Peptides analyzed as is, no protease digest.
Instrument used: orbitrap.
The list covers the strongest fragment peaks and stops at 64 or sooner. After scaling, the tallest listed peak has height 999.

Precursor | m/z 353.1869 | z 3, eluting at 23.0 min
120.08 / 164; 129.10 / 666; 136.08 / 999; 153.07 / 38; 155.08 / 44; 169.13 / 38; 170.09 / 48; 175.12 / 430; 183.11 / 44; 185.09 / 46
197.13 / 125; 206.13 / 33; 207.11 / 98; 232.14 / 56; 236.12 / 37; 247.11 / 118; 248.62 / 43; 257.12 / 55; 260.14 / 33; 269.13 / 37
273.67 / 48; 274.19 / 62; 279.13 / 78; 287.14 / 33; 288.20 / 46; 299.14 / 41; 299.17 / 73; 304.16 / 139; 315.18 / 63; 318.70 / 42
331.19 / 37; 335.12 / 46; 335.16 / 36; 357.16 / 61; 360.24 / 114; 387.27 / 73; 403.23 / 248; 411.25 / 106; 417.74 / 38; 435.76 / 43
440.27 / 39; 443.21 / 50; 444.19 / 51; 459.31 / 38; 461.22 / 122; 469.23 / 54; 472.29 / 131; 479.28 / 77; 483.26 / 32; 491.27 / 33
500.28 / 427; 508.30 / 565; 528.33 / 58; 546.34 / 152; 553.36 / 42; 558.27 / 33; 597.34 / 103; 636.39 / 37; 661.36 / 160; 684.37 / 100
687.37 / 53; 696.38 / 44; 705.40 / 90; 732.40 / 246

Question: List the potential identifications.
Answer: NMKSPPVER, 0.99

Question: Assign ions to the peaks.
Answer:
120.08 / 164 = none; 129.10 / 666 = none; 136.08 / 999 = none; 153.07 / 38 = none; 155.08 / 44 = none; 169.13 / 38 = none; 170.09 / 48 = none; 175.12 / 430 = y_1; 183.11 / 44 = none; 185.09 / 46 = none
197.13 / 125 = none; 206.13 / 33 = none; 207.11 / 98 = none; 232.14 / 56 = none; 236.12 / 37 = none; 247.11 / 118 = none; 248.62 / 43 = none; 257.12 / 55 = none; 260.14 / 33 = none; 269.13 / 37 = none
273.67 / 48 = none; 274.19 / 62 = none; 279.13 / 78 = none; 287.14 / 33 = y_2-NH3; 288.20 / 46 = none; 299.14 / 41 = none; 299.17 / 73 = y_5 2+; 304.16 / 139 = y_2; 315.18 / 63 = none; 318.70 / 42 = none
331.19 / 37 = none; 335.12 / 46 = none; 335.16 / 36 = none; 357.16 / 61 = b_3-NH3; 360.24 / 114 = none; 387.27 / 73 = none; 403.23 / 248 = y_3; 411.25 / 106 = none; 417.74 / 38 = none; 435.76 / 43 = none
440.27 / 39 = none; 443.21 / 50 = b_4-H2O; 444.19 / 51 = b_4-NH3; 459.31 / 38 = none; 461.22 / 122 = b_4; 469.23 / 54 = none; 472.29 / 131 = none; 479.28 / 77 = none; 483.26 / 32 = y_4-NH3; 491.27 / 33 = none
500.28 / 427 = y_4; 508.30 / 565 = none; 528.33 / 58 = none; 546.34 / 152 = none; 553.36 / 42 = none; 558.27 / 33 = b_5; 597.34 / 103 = y_5; 636.39 / 37 = none; 661.36 / 160 = none; 684.37 / 100 = y_6
687.37 / 53 = none; 696.38 / 44 = none; 705.40 / 90 = none; 732.40 / 246 = none

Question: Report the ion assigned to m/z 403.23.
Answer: The peak at m/z 403.23 belongs to y_3, i.e. the last 3 residues (VER), charge 1+.

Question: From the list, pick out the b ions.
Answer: b4 and b5.

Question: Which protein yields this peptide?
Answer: Centrosomal protein CCDC61 (CCDC61, Q9Y6R9), residues 455 to 463.

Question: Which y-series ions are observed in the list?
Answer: y1, y2, y3, y4, y5 and y6.